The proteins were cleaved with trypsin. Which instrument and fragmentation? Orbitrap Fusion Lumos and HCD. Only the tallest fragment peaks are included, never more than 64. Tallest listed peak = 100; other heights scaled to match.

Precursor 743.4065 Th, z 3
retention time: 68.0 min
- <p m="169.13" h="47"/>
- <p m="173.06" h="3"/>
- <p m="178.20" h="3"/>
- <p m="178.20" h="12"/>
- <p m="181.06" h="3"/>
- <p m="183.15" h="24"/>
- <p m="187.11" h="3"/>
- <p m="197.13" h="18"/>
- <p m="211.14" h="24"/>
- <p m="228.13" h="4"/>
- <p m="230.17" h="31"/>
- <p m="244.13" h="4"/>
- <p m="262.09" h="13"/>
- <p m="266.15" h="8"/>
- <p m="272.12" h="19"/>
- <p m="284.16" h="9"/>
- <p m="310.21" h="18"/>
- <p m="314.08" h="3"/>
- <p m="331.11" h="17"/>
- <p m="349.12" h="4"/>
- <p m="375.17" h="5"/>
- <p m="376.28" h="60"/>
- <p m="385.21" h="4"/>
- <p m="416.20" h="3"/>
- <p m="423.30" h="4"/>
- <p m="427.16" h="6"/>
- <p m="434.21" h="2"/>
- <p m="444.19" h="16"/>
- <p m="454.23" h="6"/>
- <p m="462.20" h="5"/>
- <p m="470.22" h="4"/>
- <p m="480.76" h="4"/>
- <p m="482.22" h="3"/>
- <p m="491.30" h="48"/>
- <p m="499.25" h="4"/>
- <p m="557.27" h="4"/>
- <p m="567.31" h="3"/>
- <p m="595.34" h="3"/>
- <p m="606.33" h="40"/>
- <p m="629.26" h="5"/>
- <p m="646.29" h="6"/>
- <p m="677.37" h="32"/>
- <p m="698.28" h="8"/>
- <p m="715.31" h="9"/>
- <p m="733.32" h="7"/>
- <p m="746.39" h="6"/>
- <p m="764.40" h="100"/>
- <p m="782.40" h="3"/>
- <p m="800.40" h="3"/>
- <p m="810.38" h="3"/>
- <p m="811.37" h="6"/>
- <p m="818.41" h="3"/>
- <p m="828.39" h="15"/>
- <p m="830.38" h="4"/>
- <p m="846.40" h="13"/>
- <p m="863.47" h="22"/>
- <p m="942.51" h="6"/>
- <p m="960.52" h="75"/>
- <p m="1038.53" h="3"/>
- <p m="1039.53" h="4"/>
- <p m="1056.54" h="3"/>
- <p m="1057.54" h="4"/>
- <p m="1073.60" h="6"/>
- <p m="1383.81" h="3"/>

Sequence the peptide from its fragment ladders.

From precursor m/z 743.4065 and charge 3+, the neutral mass comes to 2227.198 Da.

Reading from the C-terminal end, the y series starts at water plus a proton (19.018):
y1 376.28: +357.26 = K(+229.16)
y2 491.30: +115.02 = D
y3 606.33: +115.03 = D
y4 677.37: +71.04 = A
y5 764.40: +87.03 = S
y6 863.47: +99.07 = V
y7 960.52: +97.05 = P
y8 1073.60: +113.08 = L/I
Step from the last y ion to MH+: 1154.60 = residues left unassigned

With a proton (1.007) as the starting point, the b ladder from the N-terminus reads:
b2 173.06: +172.05 = perhaps D + G (order unknown)
b3 272.12: +99.06 = V
b4 385.21: +113.09 = L/I
b5 499.25: +114.04 = N
b6 646.29: +147.04 = M(+15.99)
b7 733.32: +87.03 = S
b8 846.40: +113.08 = L/I
b10 1056.54: +210.14 = perhaps L/I + P (order unknown)

Given the precursor mass, the b ion at 1056.54 and the y ion at 1073.60 break bonds that are 99.07 apart: V

Sequence with mass gaps: <gap 172.05>VLNM(ox)SL<gap 210.14>VLPVSADDK(tmt). L = Leu or Ile.

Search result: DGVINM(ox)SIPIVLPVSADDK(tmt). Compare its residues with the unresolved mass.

172.05 = DG (calculated 172.048)
210.14 = PI (calculated 210.137)
Whole peptide: calculated 2227.197 Da, measured 2227.198.

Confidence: 99%
Explained peaks:
* 169.13 = internal PV-CO
* 173.06 = b2
* 183.15 = internal IP-CO
* 187.11 = internal VS
* 197.13 = internal PV
* 211.14 = internal IP
* 228.13 = internal IN
* 230.17 = cleaved tag
* 244.13 = a3
* 262.09 = internal NM(ox)
* 266.15 = internal PVS-H2O
* 272.12 = b3
* 284.16 = internal PVS
* 310.21 = internal PIV
* 331.11 = internal NM(ox)S-H2O
* 349.12 = internal NM(ox)S
* 375.17 = internal INM(ox)
* 376.28 = y1
* 385.21 = b4
* 423.30 = internal IPIV
* 462.20 = internal INM(ox)S
* 470.22 = internal PVSAD
* 480.76 = y7(2+)
* 482.22 = b5-NH3
* 491.30 = y2
* 499.25 = b5
* 606.33 = y3
* 629.26 = b6-NH3
* 646.29 = b6
* 677.37 = y4
* 715.31 = b7-H2O
* 733.32 = b7
* 746.39 = y5-H2O
* 764.40 = y5
* 782.40 = b8-CH4SO
* 818.41 = a8
* 828.39 = b8-H2O
* 846.40 = b8
* 863.47 = y6
* 942.51 = y7-H2O
* 960.52 = y7
* 1038.53 = b10-H2O
* 1039.53 = b10-H2O iso1
* 1056.54 = b10
* 1073.60 = y8